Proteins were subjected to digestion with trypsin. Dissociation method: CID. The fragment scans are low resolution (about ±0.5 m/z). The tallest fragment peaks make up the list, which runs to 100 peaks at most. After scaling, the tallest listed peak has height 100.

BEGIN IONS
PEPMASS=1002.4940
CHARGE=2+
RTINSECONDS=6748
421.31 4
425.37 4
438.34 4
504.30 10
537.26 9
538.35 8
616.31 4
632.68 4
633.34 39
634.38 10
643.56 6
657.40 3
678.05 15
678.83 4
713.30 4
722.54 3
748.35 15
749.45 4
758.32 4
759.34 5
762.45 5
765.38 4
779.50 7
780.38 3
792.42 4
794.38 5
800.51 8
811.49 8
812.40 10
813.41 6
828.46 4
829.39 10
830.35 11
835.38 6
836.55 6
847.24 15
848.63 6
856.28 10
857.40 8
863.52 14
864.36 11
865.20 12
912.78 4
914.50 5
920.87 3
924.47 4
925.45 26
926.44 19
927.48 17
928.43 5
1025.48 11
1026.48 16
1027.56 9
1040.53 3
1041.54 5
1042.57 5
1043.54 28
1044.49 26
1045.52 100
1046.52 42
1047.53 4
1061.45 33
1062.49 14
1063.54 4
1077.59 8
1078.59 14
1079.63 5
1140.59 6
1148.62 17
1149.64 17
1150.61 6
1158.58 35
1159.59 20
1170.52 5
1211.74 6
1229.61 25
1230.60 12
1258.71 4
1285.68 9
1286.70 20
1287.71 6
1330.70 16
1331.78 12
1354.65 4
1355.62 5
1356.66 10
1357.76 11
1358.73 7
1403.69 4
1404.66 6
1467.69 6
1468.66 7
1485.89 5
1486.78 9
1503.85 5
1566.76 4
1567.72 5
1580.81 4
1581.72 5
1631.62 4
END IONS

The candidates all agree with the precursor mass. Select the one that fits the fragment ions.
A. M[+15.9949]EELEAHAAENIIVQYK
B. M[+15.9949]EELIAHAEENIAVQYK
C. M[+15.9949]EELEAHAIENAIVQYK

Choice C (M[+15.9949]EELEAHAIENAIVQYK).

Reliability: secure, 99%
Fragment ions: 438.34 [y3+], 537.26 [y4+], 835.38 [y7+], 1077.59 [y9+], 1148.62 [y10+], 1285.68 [y11+], 1356.66 [y12+], 1485.89 [y13+], 856.28 [b7+], 1040.53 [b9+], 1354.65 [b12+], 678.05 [b12++], 1566.76 [b14+], 1468.66 [y13-NH3+], 1580.81 [y14-H2O+], 828.46 [a7+], 633.34 [y5-NH3+ or b11-H2O++]